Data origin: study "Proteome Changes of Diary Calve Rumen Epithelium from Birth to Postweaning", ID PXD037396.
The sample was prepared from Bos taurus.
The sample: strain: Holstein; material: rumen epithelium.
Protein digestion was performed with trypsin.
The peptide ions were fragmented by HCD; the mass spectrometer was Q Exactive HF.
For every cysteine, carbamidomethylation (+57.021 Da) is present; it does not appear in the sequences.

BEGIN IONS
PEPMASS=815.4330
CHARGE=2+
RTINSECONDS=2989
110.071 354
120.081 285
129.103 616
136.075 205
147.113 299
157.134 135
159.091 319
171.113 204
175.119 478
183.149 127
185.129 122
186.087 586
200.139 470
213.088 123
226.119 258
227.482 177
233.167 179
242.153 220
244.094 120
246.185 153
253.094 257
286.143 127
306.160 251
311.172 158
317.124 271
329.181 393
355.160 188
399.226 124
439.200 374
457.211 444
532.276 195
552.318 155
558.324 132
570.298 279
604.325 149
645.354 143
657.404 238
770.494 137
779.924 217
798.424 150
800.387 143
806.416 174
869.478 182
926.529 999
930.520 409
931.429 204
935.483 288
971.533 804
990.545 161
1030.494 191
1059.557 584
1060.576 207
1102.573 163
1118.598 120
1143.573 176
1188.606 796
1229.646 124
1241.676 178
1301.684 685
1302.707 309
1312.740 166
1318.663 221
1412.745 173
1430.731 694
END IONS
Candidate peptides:
1) AKELEECLQQLLR - 0.99
Modifications: only the fixed ones
Formula: C69H120N20O23S
Calculated monoisotopic mass: 1628.8556 Da
Error: -2.5 ppm
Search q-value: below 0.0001
Organism: Bos taurus
Annotated peaks: y1 175.119; b2 200.139; b3-H2O 311.172; b3 329.181; y5 657.404; y6 770.494; y12++ 779.924; y7 930.520; y8 1059.557; y9 1188.606; y10 1301.684; y11 1430.731